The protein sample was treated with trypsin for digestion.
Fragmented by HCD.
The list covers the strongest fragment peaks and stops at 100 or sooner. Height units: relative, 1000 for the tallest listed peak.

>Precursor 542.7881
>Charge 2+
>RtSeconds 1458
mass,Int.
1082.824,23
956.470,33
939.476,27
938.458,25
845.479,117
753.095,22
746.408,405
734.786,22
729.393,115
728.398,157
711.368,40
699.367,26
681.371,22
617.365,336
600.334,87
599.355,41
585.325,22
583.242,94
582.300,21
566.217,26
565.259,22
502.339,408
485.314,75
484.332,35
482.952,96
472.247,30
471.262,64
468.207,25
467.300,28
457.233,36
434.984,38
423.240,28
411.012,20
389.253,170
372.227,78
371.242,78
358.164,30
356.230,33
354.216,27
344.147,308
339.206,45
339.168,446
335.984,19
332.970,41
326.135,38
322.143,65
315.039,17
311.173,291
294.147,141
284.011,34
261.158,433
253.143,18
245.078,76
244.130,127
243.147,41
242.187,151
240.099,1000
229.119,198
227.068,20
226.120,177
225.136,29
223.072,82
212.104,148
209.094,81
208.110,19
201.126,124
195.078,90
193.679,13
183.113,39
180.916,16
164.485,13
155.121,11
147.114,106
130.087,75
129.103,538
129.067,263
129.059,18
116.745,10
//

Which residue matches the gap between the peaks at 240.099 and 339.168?
The gap amounts to 99.069; the matching residue is valine (V) at residue mass 99.068.

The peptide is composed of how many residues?
Its length is 9 residues.

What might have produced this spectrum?
(pyro)-QQVEDLKNK 99%

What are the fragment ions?
y1 147.114
y2 261.158
y3 389.253
y4 502.339
y5 617.365
y6 746.408
y7 845.479
y7++ 423.240
b2 240.099
b3 339.168
b4 468.207
b5 583.242
b8 938.458
y1-H2O 129.103
y1-NH3 130.087
y2-H2O 243.147
y2-NH3 244.130
y3-H2O 371.242
y3-NH3 372.227
y4-NH3 485.314
y5-H2O 599.355
y5-NH3 600.334
y6-H2O 728.398
b2-NH3 223.072
b3-NH3 322.143
b5-NH3 566.217
a2 212.104
a3 311.173
int(VE-CO) 201.126
int(ED-H2O) 227.068
int(VE) 229.119
int(LK) 242.187
int(ED) 245.078
int(VED-H2O) 326.135
int(VED) 344.147
int(LKN) 356.230
int(EDL) 358.164
int(VEDL) 457.233
int(DLKN) 471.262

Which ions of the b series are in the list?
b2, b3, b4, b5 and b8.